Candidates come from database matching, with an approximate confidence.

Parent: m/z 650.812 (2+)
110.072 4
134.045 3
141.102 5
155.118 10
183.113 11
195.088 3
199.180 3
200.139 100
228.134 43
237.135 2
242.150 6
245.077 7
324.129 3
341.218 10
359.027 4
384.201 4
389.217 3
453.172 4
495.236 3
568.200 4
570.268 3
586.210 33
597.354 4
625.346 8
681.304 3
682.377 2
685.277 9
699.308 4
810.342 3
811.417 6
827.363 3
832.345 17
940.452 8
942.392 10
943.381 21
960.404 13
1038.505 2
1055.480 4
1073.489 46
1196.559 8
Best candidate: NIIQFVHGEED
ID confidence: confident
Elemental formula: C57H85N15O20 | Explained intensity: 79% | Protein: Programmed cell death 1 ligand 1 (CD274, Q9NZQ7) | Protein positions: 63-73 | Organism: Homo sapiens | Precursor neutral mass: 1299.609 Da
Interpreted peaks:
ion	m/z
a2+	200.139
y9+	1073.489
b2+	228.134
y5+	586.210
y8-NH3+	943.381
y7+	832.345
y8+	960.404
b3+	341.218
y8-H2O+	942.392
y6+	685.277
y2-H2O+	245.077
internal IQ	242.150
imm(H)	110.072
y9-H2O+	1055.480
internal HGEE	453.172
internal FVH	384.201
y5-H2O+	568.200
internal IQF	389.217
internal HG	195.088
y1+	134.045
internal HGE	324.129
internal VH	237.135

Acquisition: Material from Homo sapiens was analysed. The method of fragmentation was HCD.